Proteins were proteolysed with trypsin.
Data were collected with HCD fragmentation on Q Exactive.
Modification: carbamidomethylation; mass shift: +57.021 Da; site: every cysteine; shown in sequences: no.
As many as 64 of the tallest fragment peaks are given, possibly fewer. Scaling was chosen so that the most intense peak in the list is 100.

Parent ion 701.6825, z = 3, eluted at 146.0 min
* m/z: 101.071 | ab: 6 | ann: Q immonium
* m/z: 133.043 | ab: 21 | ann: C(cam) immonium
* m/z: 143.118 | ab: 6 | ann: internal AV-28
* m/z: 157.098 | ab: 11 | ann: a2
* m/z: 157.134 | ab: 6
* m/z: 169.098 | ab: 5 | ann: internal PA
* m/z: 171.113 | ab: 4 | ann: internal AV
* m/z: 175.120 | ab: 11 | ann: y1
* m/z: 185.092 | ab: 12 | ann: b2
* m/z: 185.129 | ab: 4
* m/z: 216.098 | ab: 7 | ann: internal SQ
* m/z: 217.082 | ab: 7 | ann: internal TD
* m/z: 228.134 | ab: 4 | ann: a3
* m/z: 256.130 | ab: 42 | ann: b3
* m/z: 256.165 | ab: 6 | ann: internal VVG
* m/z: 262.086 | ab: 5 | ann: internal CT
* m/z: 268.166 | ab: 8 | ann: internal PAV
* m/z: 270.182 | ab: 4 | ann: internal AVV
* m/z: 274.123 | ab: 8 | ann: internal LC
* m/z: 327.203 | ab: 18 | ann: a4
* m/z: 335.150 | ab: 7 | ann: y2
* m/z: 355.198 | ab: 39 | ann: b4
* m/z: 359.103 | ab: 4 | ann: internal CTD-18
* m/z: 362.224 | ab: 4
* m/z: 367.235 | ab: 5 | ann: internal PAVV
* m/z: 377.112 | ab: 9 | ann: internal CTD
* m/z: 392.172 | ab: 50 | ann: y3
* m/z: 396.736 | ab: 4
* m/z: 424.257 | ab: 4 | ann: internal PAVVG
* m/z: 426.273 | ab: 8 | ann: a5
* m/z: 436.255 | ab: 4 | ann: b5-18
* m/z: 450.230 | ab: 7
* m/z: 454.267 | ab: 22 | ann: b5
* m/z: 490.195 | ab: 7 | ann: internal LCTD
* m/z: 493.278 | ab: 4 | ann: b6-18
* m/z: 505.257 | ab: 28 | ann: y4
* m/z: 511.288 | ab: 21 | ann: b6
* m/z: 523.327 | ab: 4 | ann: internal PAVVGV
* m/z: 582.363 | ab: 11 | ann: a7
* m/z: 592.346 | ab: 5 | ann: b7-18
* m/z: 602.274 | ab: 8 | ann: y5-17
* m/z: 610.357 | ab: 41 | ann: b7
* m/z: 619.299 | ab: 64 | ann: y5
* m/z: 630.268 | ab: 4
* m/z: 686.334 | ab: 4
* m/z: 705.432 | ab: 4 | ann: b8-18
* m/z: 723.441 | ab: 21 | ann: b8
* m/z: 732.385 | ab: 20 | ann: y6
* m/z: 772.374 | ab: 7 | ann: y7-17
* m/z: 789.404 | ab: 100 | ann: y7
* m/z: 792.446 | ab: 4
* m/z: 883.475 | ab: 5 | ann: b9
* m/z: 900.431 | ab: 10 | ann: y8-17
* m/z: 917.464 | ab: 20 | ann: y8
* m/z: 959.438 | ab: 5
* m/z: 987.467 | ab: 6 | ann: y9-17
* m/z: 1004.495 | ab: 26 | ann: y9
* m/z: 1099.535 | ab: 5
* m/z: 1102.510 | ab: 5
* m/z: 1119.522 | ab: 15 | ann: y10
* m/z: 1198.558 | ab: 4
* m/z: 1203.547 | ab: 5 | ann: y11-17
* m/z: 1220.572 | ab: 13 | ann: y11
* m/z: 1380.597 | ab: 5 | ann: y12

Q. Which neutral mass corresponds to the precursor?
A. Computed: 2102.026 Da. Method: (m/z − 1.00728) × 3.

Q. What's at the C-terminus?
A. It is arginine (R).

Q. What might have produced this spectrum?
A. SPAVVGVLCTDSQGLNLGCR, 99%

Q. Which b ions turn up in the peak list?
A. b2, b3, b4, b5, b6, b7, b8 and b9.

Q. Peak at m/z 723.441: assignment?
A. It is b8 at m/z 723.441: the first 8 residues (SPAVVGVL), charge 1+.

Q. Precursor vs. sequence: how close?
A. From the calculated m/z, 701.6822, an error of +0.4 ppm follows.